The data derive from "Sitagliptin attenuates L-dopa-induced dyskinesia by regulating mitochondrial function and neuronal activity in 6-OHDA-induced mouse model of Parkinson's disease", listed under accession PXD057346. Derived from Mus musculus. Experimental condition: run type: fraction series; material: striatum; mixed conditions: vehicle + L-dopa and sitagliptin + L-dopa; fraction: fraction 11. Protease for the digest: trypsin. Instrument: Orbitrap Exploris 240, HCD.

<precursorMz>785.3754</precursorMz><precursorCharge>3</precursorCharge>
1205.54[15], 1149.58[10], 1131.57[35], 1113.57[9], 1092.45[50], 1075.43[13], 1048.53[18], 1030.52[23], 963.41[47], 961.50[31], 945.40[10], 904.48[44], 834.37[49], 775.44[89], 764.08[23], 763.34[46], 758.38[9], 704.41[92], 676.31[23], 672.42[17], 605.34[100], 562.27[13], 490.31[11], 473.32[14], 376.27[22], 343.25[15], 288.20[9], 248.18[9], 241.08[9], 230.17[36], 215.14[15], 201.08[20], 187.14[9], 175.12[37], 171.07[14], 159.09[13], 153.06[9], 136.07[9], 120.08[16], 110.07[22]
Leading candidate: [TMT6plex]-LFDVAEGSTLEEASNNC[Carbamidomethyl]IR (prob. 0.99)
Mods: a TMT 6/10/11-plex tag on the N-terminus and carbamidomethylation on C17 | Chemical formula: C96[13C]4H161N26[15N]O36S | Error: -16.1 ppm | Share of listed intensity explained: 83% | Backbone bonds with an ion: 17 of 18 | From protein: cGMP-specific 3',5'-cyclic phosphodiesterase (Pde5a, Q8CG03) | Protein positions: 194-212 | Taxon: Mus musculus | Precursor neutral mass: 2353.104 Da | Residues whose order the peaks leave open: N16-C17
Fragment assignments: immonium F = 120.08, y(1) = 175.12, internal-TL-CO = 187.14, internal-AE = 201.08, internal-TL = 215.14, tag ion = 230.17, y(2) = 288.20, b(1) = 343.25, b(2) = 490.31, y(4) = 562.27, b(3) = 605.34, y(5) = 676.31, b(4) = 704.41, y(6) = 763.34, b(5) = 775.44, y(7) = 834.37, b(6) = 904.48, y(8)-H2O = 945.40, b(7) = 961.50, y(8) = 963.41, b(8)-H2O = 1030.52, b(8) = 1048.53, y(9)-NH3 = 1075.43, y(9) = 1092.45, b(9)-H2O = 1131.57, b(9) = 1149.58, y(10) = 1205.54